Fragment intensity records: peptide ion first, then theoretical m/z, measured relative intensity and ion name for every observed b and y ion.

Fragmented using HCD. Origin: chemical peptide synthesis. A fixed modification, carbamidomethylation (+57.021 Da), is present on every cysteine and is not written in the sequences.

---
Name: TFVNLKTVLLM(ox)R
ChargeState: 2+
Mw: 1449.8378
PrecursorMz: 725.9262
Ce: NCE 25
mass: [175.12,249.12,322.15,348.19,435.24,438.77,462.23,495.31,548.32,552.33,575.32,601.87,647.39,675.40,703.41,748.44,804.46,876.53,903.53,989.62,1016.61,1103.66,1129.70,1202.73]
intensity: [18.0,63.0,9.0,18.0,18.0,3.0,33.0,4.0,23.0,53.0,42.0,86.0,20.0,15.0,18.0,100.0,15.0,80.0,9.0,23.0,11.0,29.0,5.0,15.0]
assignment: ["y1","b2","y2","b3","y3","y7^2","b4","y8^2","y4","y9^2","b5","y10^2","y5","y11^2","b6","y6","b7","y7","b8","y8","b9","y9","b10","y10"]

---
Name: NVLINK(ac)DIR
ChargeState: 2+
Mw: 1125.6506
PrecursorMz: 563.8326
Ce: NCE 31
mass: [175.12,214.12,288.20,327.20,344.19,400.73,403.23,457.28,573.34,687.38,800.46,913.55]
intensity: [5.0,44.0,9.0,25.0,3.0,3.0,5.0,4.0,7.0,58.0,68.0,100.0]
assignment: ["y1","b2","y2","b3","y5^2","y6^2","y3","y7^2","y4","y5","y6","y7"]

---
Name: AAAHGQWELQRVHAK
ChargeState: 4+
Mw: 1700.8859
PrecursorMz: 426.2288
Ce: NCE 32
mass: [143.08,147.11,176.09,204.13,218.15,355.21,369.72,426.26,454.28,490.79,495.59,496.93,520.61,536.26,544.29,583.83,610.38,647.85,676.37,722.34,738.44,744.89,851.52,980.56,1166.64]
intensity: [22.0,59.0,2.0,13.0,51.0,19.0,9.0,64.0,5.0,21.0,5.0,92.0,22.0,21.0,19.0,35.0,10.0,6.0,100.0,5.0,27.0,18.0,22.0,19.0,14.0]
assignment: ["b2","y1","b4^2","y5^3","y2","y3","y6^2","y7^2","y4","y8^2","b13^3","y12^3","y13^3","b6","y14^3","y9^2","y5","y10^2","y11^2","b7","y6","y12^2","y7","y8","y9"]

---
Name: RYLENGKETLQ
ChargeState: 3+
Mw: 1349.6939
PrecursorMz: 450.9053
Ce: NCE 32
mass: [147.08,260.16,320.17,433.26,495.75,516.27,546.28,562.30,602.82,676.34,733.36,861.46,990.50]
intensity: [100.0,4.4,14.3,29.7,19.8,3.3,28.6,30.8,5.5,14.3,30.8,13.2,8.8]
assignment: ["y1","y2","b2","b3","b8^2","y9^2","b9^2","b4","b10^2","b5","b6","b7","b8"]

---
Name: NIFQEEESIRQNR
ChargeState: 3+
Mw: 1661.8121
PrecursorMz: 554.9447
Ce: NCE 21
mass: [228.13,375.20,516.27,580.79,644.82,718.35]
intensity: [14.0,2.0,1.0,5.0,13.0,100.0]
assignment: ["b2","b3","y8^2","y9^2","y10^2","y11^2"]

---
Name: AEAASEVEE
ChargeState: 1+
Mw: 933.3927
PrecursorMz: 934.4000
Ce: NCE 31
mass: [148.06,201.09,272.12,277.10,343.16,376.17,430.19,505.21,559.24,592.25,658.30,663.28,787.35]
intensity: [5.0,47.0,100.0,17.0,47.0,13.0,17.0,5.0,47.0,5.0,21.0,2.0,4.0]
assignment: ["y1","b2","b3","y2","b4","y3","b5","y4","b6","y5","b7","y6","b8"]

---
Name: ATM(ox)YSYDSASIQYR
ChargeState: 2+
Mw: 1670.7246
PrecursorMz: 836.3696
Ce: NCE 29
mass: [173.09,175.12,320.13,338.18,466.24,483.19,570.22,579.32,666.36,733.29,737.39,750.33,824.43,848.31,935.35,939.45,1102.52,1189.55,1352.61,1499.65]
intensity: [3.0,8.0,33.0,14.0,28.0,7.0,9.0,11.0,31.0,3.0,23.0,6.0,50.0,2.0,2.0,73.0,78.0,100.0,67.0,2.0]
assignment: ["b2","y1","b3","y2","y3","b4","b5","y4","y5","b6","y6","y12^2","y7","b7","b8","y8","y9","y10","y11","y12"]

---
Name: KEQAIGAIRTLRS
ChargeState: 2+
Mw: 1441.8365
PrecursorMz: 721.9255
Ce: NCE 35
mass: [258.14,386.20,457.24,476.28,529.33,570.32,593.36,657.88,669.40,873.53]
intensity: [13.3,13.3,20.0,20.0,13.3,20.0,100.0,26.7,66.7,13.3]
assignment: ["b2","b3","b4","y4","y10^2","b5","y11^2","y12^2","b12^2","y8"]

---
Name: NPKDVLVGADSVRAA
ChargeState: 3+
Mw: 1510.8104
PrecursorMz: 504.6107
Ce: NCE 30
mass: [161.09,212.10,309.66,317.19,373.69,412.24,416.26,423.23,447.76,455.22,503.29,554.29,618.32,667.38,676.37,689.36,699.39,746.38,766.45,823.47,845.45]
intensity: [5.0,2.0,2.0,10.0,2.0,1.0,14.0,4.0,2.0,6.0,46.0,29.0,71.0,80.0,6.0,21.0,4.0,100.0,14.0,12.0,12.0]
assignment: ["y2","b2","y6^2","y3","y8^2","b8^2","y4","y9^2","b9^2","b4","y5","b5","y6","b6","b13^2","y7","y14^2","y8","b7","b8","y9"]

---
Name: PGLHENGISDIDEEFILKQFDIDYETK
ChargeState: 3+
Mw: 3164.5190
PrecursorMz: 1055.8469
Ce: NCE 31
mass: [147.11,155.08,248.16,268.17,405.22,510.74,534.27,540.27,624.80,643.82,648.31,655.29,689.32,700.36,705.33,753.84,768.38,818.42,827.37,830.44,883.40,883.92,905.45,959.48,1020.47,1030.47,1068.53,1133.56,1158.53,1174.56,1199.58,1248.59,1259.62,1286.63,1313.64,1316.64,1377.63,1381.16,1399.71,1506.67,1512.79,1653.74]
intensity: [26.3,5.3,79.0,5.3,26.3,21.1,31.6,63.1,26.3,10.5,15.8,26.3,36.8,15.8,5.3,100.0,42.1,47.4,57.9,10.5,26.3,15.8,5.3,15.8,42.1,47.4,10.5,26.3,57.9,21.1,15.8,26.3,15.8,47.4,21.1,15.8,5.3,5.3,42.1,21.1,5.3,10.5]
assignment: ["y1","b2","y2","b3","b4","b10^2","b5","y4","b12^2","y10^2","b6","y5","b13^2","y11^2","b7","b14^2","y6","b8","b15^2","y13^2","y7","b16^2","b9","y15^2","b10","y8","b19^2","b11","y9","y19^2","b21^2","b12","y21^2","y10","b23^2","y22^2","b13","y23^2","y11","b14","y12","b15"]

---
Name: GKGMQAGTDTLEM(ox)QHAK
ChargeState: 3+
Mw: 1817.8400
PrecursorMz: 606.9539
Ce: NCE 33
mass: [147.11,186.12,218.15,243.15,315.66,355.21,374.19,380.18,423.69,436.72,474.22,483.27,487.24,502.24,544.76,573.28,595.28,623.79,630.30,659.31,723.34,731.35,759.35,817.37,846.38,872.43,947.43,973.48,1060.51,1088.50,1189.55,1246.57,1317.61]
intensity: [15.0,44.0,26.0,7.0,7.0,32.0,12.0,9.0,7.0,19.0,14.0,14.0,13.0,16.0,5.0,18.0,9.0,10.0,62.0,12.0,3.0,9.0,100.0,13.0,37.0,37.0,41.0,18.0,8.0,16.0,8.0,13.0,8.0]
assignment: ["y1","b2","y2","b3","y5^2","y3","b4","y6^2","b9^2","y7^2","b10^2","y4","y8^2","b5","y9^2","b6","y10^2","y11^2","y5","y12^2","y13^2","b8","y6","y15^2","b9","y7","b10","y8","b11","y9","y10","y11","y12"]

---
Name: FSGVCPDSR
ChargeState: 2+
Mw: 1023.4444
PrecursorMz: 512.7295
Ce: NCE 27
mass: [175.12,235.11,262.15,292.13,317.63,367.17,377.18,391.20,395.68,439.20,474.23,551.23,634.26,733.33,763.31,790.35,877.38]
intensity: [2.0,27.0,30.0,15.0,21.0,5.0,2.0,11.0,5.0,13.0,52.0,4.0,100.0,11.0,3.0,77.0,33.0]
assignment: ["y1","b2","y2","b3","y5^2","y6^2","y3","b4","y7^2","y8^2","y4","b5","y5","y6","b7","y7","y8"]